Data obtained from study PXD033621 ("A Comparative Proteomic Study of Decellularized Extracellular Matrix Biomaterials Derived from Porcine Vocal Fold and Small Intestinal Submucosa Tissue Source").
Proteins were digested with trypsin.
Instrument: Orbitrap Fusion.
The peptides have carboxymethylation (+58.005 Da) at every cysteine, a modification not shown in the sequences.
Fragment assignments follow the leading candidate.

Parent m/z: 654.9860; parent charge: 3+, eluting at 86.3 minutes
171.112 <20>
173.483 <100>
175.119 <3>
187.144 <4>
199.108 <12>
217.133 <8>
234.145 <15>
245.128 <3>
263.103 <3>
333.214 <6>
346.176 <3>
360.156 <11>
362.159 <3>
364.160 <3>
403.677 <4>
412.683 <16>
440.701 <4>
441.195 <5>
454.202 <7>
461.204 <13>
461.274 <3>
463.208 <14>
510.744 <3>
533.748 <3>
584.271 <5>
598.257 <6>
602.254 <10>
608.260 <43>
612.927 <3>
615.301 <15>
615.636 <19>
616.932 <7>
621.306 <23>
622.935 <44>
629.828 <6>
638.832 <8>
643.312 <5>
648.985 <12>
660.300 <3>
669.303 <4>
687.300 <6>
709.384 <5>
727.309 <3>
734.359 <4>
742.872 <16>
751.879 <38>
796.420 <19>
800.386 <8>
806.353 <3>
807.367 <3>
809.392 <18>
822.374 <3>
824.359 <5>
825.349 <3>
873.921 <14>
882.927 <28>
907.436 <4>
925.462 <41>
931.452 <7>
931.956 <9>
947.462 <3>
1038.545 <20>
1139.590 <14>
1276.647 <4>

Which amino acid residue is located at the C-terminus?
Lysine, i.e. K.

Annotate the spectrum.
y2 +SK 234.145 | y3 +V 333.214 | y4 +Q 461.274 | y6 +TF 709.384 | y7 +S 796.420 | y8 +E 925.462 | y9 +I 1038.545 | y10 +T 1139.590 | y11 +H 1276.647 | y11^2 638.832 | y13^2 +PE 751.879 | y14^2 +D 809.392 | y15^2 +F 882.927 | y16^2 +P 931.452 | y16^3 621.306 | b2 +TP 199.108 | b3 +F 346.176 | b4 +D 461.204 | b6 +PE 687.300 | b7 +H 824.359 | b7^2 412.683 | b8^2 +T 463.208 | b10^2 +IE 584.271 | y11-H2O^2 629.828 | y13-H2O^2 742.872 | y14-H2O^2 800.386 | y15-H2O^2 873.921 | b7-H2O 806.353 | b7-H2O^2 403.677 | b8-H2O^2 454.202 | b9-H2O^2 510.744 | b12-H2O^2 669.303 | b14-NH3^2 807.367 | a2 171.112 | p-H2O^3 648.985 | int PF-CO 217.133 | int PF 245.128 | int FD 263.103 | int PFD 360.156 | int PEH 364.160 | y16^2 isotope 931.956

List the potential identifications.
TPFDPEHTIESTFQVSK
Confidence: 0.99